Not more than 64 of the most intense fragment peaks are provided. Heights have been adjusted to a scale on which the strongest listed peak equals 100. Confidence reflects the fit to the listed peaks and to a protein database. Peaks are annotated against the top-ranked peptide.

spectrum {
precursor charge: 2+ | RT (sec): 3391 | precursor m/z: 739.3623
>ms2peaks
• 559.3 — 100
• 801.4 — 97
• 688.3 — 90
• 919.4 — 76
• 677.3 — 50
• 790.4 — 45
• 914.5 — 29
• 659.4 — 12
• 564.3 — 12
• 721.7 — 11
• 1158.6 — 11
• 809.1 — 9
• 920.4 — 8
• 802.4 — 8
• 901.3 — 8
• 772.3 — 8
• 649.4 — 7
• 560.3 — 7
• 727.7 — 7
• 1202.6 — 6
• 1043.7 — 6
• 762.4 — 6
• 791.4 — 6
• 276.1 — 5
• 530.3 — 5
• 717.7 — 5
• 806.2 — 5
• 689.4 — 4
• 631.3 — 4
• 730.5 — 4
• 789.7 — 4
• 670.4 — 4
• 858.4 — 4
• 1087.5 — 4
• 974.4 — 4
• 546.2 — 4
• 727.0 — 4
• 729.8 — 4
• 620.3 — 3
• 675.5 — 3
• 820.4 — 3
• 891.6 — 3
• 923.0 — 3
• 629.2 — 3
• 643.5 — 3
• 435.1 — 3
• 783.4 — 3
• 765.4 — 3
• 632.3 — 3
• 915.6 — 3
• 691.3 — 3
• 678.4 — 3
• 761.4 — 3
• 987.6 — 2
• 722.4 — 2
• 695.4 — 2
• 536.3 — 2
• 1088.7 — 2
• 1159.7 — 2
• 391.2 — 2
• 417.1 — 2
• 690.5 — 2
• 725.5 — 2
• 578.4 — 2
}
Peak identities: 559.3 (y5), 801.4 (y7), 688.3 (y6), 919.4 (b8), 677.3 (b6), 790.4 (b7), 914.5 (y8), 659.4 (b6-H2O), 564.3 (b5), 1158.6 (y10), 920.4 (b8 13C), 802.4 (y7 13C), 772.3 (b7-H2O), 649.4 (a6), 560.3 (y5 13C), 1202.6 (b11), 1043.7 (y9), 791.4 (b7 13C), 276.1 (y2), 689.4 (y6 13C), 670.4 (y6-H2O), 1087.5 (b10), 546.2 (b5-H2O), 783.4 (y7-H2O), 915.6 (y8 13C), 678.4 (b6 13C), 536.3 (a5), 1088.7 (b10 13C), 1159.7 (y10 13C), 391.2 (y3), 417.1 (b4-H2O)
Possible peptides: {"GYVDEIIEPADTR": "99%"}
Modifications: none | Chemical formula: C64H100N16O24 | Calculated monoisotopic mass: 1476.7096 Da | Precursor mass error: +0.3 ppm | Backbone bonds with an ion: 8 of 12 | Protein match: Acetyl-CoA carboxylase, carboxyltransferase component (SAMN02745229_02303, A0A1M5ZIK5) | Protein positions: 436-448 | Taxon: Butyrivibrio fibrisolvens | Precursor neutral mass: 1476.710 Da | Residues whose order the peaks leave open: G1-V3, P9-A10, T12-R13

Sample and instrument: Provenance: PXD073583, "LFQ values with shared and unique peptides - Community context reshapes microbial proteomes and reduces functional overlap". Conditions of this sample: medium: YCFA medium. Digest: trypsin. Fragment ions were generated by CID. Low-resolution MS/MS; allow 0.5 m/z on fragment masses.